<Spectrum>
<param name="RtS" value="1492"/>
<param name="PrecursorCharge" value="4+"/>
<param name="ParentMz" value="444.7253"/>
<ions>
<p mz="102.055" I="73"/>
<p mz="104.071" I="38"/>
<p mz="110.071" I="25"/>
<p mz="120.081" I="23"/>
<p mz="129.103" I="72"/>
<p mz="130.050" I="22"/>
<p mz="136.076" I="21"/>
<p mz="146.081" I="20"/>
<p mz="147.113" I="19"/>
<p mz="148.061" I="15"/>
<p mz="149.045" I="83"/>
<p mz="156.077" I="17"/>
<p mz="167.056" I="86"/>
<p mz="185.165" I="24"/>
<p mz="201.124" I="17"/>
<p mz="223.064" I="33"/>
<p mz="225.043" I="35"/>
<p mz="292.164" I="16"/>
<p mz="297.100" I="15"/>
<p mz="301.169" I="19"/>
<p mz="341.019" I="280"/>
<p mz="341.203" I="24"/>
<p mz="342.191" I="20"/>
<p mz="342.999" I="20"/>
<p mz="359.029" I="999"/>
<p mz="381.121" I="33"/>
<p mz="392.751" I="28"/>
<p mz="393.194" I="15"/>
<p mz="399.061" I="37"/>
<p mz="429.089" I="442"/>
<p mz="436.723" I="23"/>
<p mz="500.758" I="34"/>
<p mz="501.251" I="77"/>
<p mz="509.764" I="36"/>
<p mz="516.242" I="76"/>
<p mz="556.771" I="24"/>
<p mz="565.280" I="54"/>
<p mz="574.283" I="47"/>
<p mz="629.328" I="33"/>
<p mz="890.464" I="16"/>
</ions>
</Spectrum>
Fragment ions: imm(E) 102.055 | y1-H2O 129.103 | y1 147.113 | y7-H2O++ 436.723 | y8-H2O++ 500.758 | y8-NH3++ 501.251 | y8++ 509.764 | b6 516.242 | y9-H2O++ 565.280 | y9++ 574.283 | b7 629.328 | y7 890.464
Leading candidate: GGKSGELEQEEERLSK
Probability: 90%
Formula: C72H122N22O30 | Monoisotopic mass: 1774.8697 Da | Cleavages seen: 5 of 15 | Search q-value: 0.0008 | Protein match: Chromogranin-A (CHGA, P10645) | Protein positions: 319-334 | Species: Homo sapiens | Neutral mass: 1774.872 Da | Residues whose order the peaks leave open: G1-E6, E10-S15

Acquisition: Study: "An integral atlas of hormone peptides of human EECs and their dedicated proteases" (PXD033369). Sample organism: Homo sapiens. Recorded for this sample: genotype: wild type. The analysis was done without digesting the sample with a protease. Run on Orbitrap Exploris 480.